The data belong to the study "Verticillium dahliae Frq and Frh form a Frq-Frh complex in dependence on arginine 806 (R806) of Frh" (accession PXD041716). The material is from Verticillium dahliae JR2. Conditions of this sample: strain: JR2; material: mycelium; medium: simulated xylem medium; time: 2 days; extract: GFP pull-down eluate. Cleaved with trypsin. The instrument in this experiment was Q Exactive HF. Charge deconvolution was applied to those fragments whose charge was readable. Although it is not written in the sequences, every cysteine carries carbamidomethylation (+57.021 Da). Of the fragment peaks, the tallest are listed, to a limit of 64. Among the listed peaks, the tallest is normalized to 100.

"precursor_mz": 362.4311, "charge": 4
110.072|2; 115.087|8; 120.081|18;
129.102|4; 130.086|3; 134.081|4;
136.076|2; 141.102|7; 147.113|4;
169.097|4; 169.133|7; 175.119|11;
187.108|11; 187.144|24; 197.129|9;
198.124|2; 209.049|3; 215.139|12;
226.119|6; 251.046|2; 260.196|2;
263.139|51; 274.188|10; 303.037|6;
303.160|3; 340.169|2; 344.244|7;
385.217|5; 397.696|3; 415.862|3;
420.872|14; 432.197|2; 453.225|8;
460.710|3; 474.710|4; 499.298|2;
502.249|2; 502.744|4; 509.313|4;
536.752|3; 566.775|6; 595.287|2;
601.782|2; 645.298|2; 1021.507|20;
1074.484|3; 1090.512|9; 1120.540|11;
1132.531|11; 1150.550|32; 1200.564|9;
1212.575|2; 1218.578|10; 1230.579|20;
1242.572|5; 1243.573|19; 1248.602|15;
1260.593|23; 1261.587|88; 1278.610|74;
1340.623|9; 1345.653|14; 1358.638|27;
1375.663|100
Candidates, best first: no confident match